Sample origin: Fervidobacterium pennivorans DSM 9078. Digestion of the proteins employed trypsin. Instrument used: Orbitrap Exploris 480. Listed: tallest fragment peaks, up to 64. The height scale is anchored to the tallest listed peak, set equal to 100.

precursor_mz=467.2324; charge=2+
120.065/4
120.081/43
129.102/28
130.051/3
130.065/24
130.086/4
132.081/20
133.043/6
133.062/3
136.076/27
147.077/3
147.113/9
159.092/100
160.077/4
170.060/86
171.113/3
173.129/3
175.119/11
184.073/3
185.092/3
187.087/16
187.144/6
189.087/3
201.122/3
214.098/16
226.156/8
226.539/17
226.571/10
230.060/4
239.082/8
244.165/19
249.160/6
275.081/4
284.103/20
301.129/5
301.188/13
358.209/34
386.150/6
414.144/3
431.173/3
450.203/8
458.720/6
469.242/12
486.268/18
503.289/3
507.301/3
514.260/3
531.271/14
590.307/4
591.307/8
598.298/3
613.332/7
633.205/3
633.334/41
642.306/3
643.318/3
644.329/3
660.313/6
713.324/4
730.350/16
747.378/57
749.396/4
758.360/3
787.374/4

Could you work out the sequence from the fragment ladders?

The precursor sits at m/z 467.2324 with charge 2+, so the neutral mass is 932.450 Da.

The y series is read from the C-terminus and starts from water plus a proton (19.018):
y1 147.113: +128.095 = K
y2 244.165: +97.052 = P
y3 301.188: +57.023 = G
y4 358.209: +57.021 = G
y5 486.268: +128.059 = Q
y6 633.334: +147.066 = F
y7 747.378: +114.044 = N
Step from the last y ion to MH+: 186.08 = W

The peptide in the match is WNFQGGPK, at 932.450 Da by calculation.

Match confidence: very high
Fragment annotation: 147.113 = y1; 244.165 = y2; 301.188 = y3; 358.209 = y4; 486.268 = y5; 633.334 = y6; 747.378 = y7; 301.129 = b2; 129.102 = y1-H2O; 130.086 = y1-NH3; 226.156 = y2-H2O; 469.242 = y5-NH3; 730.350 = y7-NH3; 284.103 = b2-NH3; 431.173 = b3-NH3; 458.720 = parent-NH3++; 120.081 = Imm-F; 159.092 = Imm-W